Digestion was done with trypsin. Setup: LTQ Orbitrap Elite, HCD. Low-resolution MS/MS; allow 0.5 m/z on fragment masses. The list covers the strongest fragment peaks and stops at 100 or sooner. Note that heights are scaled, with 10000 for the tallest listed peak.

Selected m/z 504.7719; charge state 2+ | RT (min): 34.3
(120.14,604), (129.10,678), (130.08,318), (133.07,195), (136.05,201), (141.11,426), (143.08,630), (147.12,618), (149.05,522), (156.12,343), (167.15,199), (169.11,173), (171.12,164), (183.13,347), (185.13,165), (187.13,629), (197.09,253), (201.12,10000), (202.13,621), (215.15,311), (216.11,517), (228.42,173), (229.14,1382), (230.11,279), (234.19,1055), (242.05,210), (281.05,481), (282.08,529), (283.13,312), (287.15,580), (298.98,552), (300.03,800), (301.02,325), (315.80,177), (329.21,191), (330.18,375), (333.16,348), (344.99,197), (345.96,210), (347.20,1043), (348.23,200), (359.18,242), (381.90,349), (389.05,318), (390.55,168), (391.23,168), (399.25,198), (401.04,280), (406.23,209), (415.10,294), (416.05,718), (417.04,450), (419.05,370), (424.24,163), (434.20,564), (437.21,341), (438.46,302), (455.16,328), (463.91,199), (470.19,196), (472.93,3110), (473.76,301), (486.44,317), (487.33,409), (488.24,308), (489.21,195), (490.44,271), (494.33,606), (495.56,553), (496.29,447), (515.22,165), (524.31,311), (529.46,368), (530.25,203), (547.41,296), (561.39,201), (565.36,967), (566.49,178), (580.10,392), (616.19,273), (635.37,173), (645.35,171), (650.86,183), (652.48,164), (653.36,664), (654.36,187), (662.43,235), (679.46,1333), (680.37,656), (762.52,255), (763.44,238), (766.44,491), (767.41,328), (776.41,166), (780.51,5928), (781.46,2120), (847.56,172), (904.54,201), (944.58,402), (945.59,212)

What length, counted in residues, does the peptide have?
It has 9 residues.

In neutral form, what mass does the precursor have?
The calculation (m/z − 1.00728) × 2 returns 1007.529 Da.

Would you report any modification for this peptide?
The answer is no.

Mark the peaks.
147.12 y1 +K | 234.19 y2 +S | 347.20 y3 +L | 494.33 y4 +F | 565.36 y5 +A | 679.46 y6 +N | 780.51 y7 +T | 229.14 b2 +DI | 330.18 b3 +T | 129.10 y1-H2O | 547.41 y5-H2O | 762.52 y7-H2O | 201.12 a2 | 120.14 imm F | 566.49 y5 13C | 680.37 y6 13C | 781.46 y7 13C

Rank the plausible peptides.
1) DITNAFLSK [secure]

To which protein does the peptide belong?
Transcriptional regulator, AsnC family (Ccel_1963, B8I3G8, Ruminiclostridium cellulolyticum), residues 81 to 89.